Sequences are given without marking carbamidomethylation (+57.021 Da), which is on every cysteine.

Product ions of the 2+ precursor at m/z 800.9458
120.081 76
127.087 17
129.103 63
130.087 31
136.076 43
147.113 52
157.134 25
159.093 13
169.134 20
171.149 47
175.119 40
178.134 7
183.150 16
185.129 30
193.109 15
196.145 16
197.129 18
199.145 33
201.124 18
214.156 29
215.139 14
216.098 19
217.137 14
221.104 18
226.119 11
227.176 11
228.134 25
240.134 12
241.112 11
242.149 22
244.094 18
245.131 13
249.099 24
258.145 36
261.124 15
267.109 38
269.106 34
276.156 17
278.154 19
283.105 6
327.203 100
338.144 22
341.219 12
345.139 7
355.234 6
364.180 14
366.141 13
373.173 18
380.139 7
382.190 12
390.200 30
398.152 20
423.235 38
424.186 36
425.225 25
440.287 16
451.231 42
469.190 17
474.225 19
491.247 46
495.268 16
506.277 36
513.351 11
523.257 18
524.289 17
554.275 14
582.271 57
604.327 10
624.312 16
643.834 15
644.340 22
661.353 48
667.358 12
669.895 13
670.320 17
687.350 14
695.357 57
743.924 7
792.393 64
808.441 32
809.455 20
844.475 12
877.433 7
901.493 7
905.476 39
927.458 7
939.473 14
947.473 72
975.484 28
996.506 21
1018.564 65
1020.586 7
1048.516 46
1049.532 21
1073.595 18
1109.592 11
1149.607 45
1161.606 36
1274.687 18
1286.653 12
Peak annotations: y1 (147.11) | y2 (278.15) | y3 (425.23) | y4 (524.29) | y5 (687.35) | y7 (947.47) | y8 (1048.52) | y9 (1161.61) | y10 (1274.69) | b2 (199.15) | b3 (327.20) | b4 (440.29) | y1-H2O (129.10) | y1-NH3 (130.09) | y2-NH3 (261.12) | y4-H2O (506.28) | y5-NH3 (670.32) | a2 (171.15) | internal-VQI (341.22) | internal-QIL (355.23) | internal-PYY (424.19) | internal-PYYV (523.26) | imm F (120.08) | imm Y (136.08)
Leading candidate: VVQILTPYYVFMK
Posterior probability: 99%
Alternatives: none
Modifications: none | Chemical formula: C79H121N15O18S | Theoretical neutral mass: 1599.8735 Da | Precursor error: +2.2 ppm | Share of listed intensity explained: 34% | From protein: Sorting nexin-27 (DPMN_110973, A0A9D4KD14) | Protein positions: 479-491 | Neutral mass: 1599.877 Da

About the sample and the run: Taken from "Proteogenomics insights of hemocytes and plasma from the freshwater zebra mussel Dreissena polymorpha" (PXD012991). Organism(s): Dreissena polymorpha. Digest: trypsin. The data come from Q Exactive.